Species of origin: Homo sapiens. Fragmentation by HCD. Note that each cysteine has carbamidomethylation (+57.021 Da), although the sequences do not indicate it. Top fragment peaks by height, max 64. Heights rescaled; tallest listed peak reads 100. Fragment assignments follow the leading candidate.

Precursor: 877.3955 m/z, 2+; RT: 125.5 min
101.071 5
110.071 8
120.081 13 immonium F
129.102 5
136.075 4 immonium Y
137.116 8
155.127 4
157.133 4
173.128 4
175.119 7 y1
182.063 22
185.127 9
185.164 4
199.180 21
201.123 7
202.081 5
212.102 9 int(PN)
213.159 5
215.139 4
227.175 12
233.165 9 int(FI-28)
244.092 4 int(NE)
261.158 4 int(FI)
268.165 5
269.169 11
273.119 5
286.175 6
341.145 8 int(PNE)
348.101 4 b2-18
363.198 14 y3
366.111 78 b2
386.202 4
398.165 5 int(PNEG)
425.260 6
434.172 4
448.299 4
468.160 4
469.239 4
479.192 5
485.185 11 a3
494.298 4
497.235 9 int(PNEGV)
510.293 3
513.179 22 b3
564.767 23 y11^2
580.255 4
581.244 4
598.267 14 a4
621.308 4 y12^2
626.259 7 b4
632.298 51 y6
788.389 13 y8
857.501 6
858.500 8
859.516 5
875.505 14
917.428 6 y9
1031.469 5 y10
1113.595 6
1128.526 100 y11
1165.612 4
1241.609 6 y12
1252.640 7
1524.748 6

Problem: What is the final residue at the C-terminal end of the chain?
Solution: That is arginine (R).

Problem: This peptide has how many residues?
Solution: Length: 15 residues.

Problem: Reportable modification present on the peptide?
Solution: Yes. To report: acetylation on the N-terminus.

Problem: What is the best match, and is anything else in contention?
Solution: (+42.01)-CYFIPNEGVPGDSTR, 99%

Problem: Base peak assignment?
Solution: You are looking at y11 at m/z 1128.526, which corresponds to the last 11 residues (PNEGVPGDSTR), charge 1+.